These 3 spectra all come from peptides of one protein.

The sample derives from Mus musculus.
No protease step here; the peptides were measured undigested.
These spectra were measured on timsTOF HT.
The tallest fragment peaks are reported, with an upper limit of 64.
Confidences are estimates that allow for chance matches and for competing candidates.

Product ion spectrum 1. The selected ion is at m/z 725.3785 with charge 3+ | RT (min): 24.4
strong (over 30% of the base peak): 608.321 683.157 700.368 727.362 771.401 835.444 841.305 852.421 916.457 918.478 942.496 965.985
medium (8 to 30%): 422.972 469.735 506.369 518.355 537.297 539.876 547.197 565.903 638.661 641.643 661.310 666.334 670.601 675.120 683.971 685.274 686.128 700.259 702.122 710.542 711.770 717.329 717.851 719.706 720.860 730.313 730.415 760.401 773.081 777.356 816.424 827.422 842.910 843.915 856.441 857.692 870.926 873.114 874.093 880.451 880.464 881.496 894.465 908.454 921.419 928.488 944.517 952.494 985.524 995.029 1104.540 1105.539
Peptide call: ANTKQIDFWKPDSATQVKP
ID confidence: high
Labelled peaks: 608.321 [b10-NH3++], 719.706 [parent-NH3+++], 730.415 [y7], 771.401 [b7], 816.424 [y14++], 827.422 [y8-H2O], 843.915 [b15-NH3++], 852.421 [b15++], 880.451 [y15++], 916.457 [b16++], 918.478 [b8], 942.496 [y9], 944.517 [y16++], 965.985 [b17++], 995.029 [y17++], 1104.540 [b9], 1105.539 [b9 isotope]

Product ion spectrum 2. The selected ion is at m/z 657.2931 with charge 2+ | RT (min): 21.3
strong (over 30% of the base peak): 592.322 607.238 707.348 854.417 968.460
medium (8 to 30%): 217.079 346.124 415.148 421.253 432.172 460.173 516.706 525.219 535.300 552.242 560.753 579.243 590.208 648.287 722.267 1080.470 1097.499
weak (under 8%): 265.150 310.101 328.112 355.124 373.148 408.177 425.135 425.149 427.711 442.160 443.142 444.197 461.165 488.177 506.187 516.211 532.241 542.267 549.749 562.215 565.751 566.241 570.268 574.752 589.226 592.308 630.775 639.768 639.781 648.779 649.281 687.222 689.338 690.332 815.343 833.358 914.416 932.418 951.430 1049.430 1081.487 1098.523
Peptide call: SEENFDGNRVF
ID confidence: high
Labelled peaks: 217.079 [b2], 328.112 [b3-H2O], 346.124 [b3], 421.253 [y3], 427.711 [y7++], 432.172 [a4], 442.160 [b4-H2O], 443.142 [b4-NH3], 460.173 [b4], 506.187 [int. ENFD], 516.211 [b9-H2O++], 516.706 [b9-NH3++], 525.219 [b9++], 535.300 [y4], 565.751 [b10-H2O++], 566.241 [b10-NH3++], 574.752 [b10++], 579.243 [a5], 589.226 [b5-H2O], 590.208 [b5-NH3], 592.322 [y5], 607.238 [b5], 648.287 [parent-H2O++], 648.779 [parent-NH3++], 649.281 [parent-NH3++ isotope], 689.338 [y6-H2O], 707.348 [y6], 722.267 [b6], 854.417 [y7], 951.430 [y8-NH3], 968.460 [y8], 1049.430 [b9], 1080.470 [y9-NH3], 1097.499 [y9]

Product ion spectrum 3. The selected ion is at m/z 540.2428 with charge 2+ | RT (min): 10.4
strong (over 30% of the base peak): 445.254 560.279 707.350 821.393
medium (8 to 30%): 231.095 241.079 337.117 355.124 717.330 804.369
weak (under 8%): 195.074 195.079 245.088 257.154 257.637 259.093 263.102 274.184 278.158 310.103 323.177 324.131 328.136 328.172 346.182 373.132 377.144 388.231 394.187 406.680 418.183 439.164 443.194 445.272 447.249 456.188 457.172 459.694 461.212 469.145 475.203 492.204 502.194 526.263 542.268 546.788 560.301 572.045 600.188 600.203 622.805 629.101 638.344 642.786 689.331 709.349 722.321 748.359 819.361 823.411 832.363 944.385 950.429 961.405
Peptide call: EENFDGNRV
ID confidence: high
Labelled peaks: 231.095 [a2], 241.079 [b2-H2O], 259.093 [b2], 263.102 [int. FD], 274.184 [y2], 328.172 [int. GNR], 355.124 [b3-H2O], 373.132 [b3], 377.144 [int. NFD], 388.231 [y3], 445.254 [y4], 502.194 [b4-H2O], 542.268 [y5-H2O], 560.279 [y5], 689.331 [y6-H2O], 707.350 [y6], 804.369 [y7-NH3], 821.393 [y7], 944.385 [b8-H2O], 950.429 [y8]

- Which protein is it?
  Carboxypeptidase B (Cpb1, B2RS76).

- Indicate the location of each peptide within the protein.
  SEENFDGNRVF (16-26), EENFDGNRV (17-25), ANTKQIDFWKPDSATQVKP (43-61).

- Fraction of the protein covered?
  30 of its 415 residues (7%).